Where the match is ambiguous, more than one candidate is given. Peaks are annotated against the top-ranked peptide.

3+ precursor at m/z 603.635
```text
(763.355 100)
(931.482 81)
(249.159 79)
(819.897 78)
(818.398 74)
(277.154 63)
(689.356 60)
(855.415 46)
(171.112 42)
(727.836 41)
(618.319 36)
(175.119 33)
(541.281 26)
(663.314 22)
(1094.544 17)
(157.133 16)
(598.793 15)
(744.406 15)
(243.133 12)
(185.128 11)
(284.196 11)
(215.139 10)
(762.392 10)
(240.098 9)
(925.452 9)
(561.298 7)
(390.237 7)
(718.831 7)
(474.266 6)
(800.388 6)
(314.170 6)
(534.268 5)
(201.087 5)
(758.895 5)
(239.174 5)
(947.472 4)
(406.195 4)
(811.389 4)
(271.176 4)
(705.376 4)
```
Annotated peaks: y1 (175.119); y6 (705.376); y7 (762.392); y8 (925.452); y9^2 (541.281); y10^2 (598.793); y11^2 (663.314); y12^2 (727.836); y13^2 (763.355); y14^2 (819.897); y15^2 (855.415); b2 (171.112); b3 (284.196); y2-NH3 (271.176); y12-H2O^2 (718.831); y14-NH3^2 (811.389); int. AL-CO (157.133); int. AL (185.128); int. AE (201.087); int. LAE (314.170)
Candidate peptides:
#1 VALAEEDRYGGTC[Carbamidomethyl]VIR: 0.99
Monoisotopic mass: 1807.8887 Da
Explained intensity: 49%
Bond coverage: 11 of 15
Protein match: Glutathione reductase (gor, Q5LTT4)
Residues: 31-46
Observed mass: 1807.883 Da
Stretches of unproven order: G11-I15
Apparently also in the isolation window: IYIEAGSGIER, 2+, precursor 604.32. Ions: b2 (277.154); b3 (390.237); y4 (474.266); y5 (561.298); y6 (618.319); y7 (689.356); y8 (818.398); y9 (931.482); y10 (1094.544)

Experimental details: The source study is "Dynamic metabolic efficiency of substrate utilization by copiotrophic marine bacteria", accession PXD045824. Species in the dataset: Alteromonas macleodii and Ruegeria pomeroyi DSS-3. Experimental condition: strain: DSS-3; material: cells; medium: acetate. Proteolysis was carried out with trypsin. Measured on Orbitrap Fusion.